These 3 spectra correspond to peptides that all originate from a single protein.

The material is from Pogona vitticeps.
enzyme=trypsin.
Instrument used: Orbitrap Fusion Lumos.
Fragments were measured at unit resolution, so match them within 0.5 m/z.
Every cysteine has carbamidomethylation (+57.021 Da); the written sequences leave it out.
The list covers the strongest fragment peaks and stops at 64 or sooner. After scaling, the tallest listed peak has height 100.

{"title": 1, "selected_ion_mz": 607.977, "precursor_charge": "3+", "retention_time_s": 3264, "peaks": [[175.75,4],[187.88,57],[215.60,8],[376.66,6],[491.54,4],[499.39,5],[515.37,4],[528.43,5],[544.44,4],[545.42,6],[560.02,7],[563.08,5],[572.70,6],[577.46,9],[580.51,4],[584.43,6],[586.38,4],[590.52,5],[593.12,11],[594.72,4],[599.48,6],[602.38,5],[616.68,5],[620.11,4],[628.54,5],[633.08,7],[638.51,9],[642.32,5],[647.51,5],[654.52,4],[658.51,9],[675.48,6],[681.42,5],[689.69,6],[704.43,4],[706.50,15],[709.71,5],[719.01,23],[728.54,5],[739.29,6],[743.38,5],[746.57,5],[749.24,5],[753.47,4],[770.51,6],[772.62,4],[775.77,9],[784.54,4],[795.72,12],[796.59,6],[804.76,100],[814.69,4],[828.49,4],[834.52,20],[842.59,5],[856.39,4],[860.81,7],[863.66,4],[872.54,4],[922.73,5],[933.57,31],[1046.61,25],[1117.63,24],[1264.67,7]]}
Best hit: TIGDGNFAIVKECIER, 0.99
Identified fragments:
| m/z | ion |
|---|---|
| 577.46 | y4 |
| 633.08 | y10(2+) |
| 706.50 | y5 |
| 775.77 | y13(2+) |
| 795.72 | y14-H2O(2+) |
| 804.76 | y14(2+) |
| 834.52 | y6 |
| 933.57 | y7 |
| 1046.61 | y8 |
| 1117.63 | y9 |
| 1264.67 | y10 |

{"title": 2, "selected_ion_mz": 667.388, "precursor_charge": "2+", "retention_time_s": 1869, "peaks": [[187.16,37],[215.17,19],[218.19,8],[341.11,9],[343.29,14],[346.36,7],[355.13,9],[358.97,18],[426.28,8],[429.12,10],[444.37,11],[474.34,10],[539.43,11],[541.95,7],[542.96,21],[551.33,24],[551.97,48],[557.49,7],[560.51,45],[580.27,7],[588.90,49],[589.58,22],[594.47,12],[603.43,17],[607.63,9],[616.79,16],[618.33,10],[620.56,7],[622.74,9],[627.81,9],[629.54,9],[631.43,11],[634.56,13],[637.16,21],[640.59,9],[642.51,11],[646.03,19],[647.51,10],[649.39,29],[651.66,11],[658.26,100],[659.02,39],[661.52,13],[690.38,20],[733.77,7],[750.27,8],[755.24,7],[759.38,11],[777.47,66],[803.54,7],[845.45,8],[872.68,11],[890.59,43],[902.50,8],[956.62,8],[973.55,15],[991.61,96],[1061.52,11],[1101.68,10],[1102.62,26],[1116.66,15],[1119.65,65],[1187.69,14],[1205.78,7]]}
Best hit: TLQTLSSEKKAK, 0.99
Identified fragments:
| m/z | ion |
|---|---|
| 187.16 | a2 |
| 215.17 | b2 |
| 218.19 | y2 |
| 343.29 | b3 |
| 346.36 | y3 |
| 426.28 | b4-H2O |
| 444.37 | b4 |
| 474.34 | y4 |
| 539.43 | b5-H2O |
| 557.49 | b5 |
| 560.51 | y10(2+) |
| 594.47 | b11(2+) |
| 603.43 | y5 |
| 658.26 | precursor-H2O(2+) |
| 690.38 | y6 |
| 777.47 | y7 |
| 890.59 | y8 |
| 991.61 | y9 |
| 1101.68 | y10-H2O |
| 1102.62 | y10-NH3 |
| 1116.66 | b10 |
| 1119.65 | y10 |
| 1187.69 | b11 |

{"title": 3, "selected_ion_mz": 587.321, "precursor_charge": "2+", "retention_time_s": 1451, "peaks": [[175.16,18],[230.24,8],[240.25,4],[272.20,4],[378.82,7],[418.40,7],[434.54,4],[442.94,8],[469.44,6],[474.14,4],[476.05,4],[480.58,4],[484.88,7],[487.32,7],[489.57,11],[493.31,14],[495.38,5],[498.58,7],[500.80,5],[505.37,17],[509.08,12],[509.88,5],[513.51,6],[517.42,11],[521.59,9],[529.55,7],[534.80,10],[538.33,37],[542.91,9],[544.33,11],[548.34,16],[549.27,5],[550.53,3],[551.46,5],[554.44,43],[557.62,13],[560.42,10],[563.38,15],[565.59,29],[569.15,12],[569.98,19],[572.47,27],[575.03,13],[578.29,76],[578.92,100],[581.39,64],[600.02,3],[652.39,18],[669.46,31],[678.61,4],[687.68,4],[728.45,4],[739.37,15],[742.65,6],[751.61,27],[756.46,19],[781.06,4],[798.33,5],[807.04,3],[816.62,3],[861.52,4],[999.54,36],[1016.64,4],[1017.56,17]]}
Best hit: STTKSPGPSRR, 0.99
Identified fragments:
| m/z | ion |
|---|---|
| 175.16 | y1 |
| 272.20 | b3-H2O |
| 442.94 | y8(2+) |
| 487.32 | b5-H2O |
| 493.31 | y9(2+) |
| 505.37 | b5 |
| 572.47 | y5 |
| 578.29 | precursor-H2O(2+) |
| 652.39 | y6-NH3 |
| 669.46 | y6 |
| 728.45 | a8 |
| 739.37 | b8-NH3 or y7-NH3 |
| 756.46 | y7 or b8 |
| 999.54 | b10 |

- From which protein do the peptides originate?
  non-specific serine/threonine protein kinase (DCLK1, A0A6J0SWQ0).

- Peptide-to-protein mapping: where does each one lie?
  TLQTLSSEKKAK (46-57), STTKSPGPSRR (294-304), TIGDGNFAIVKECIER (395-410).

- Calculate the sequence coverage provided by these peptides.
  5% coverage, from 39 of 740 residues.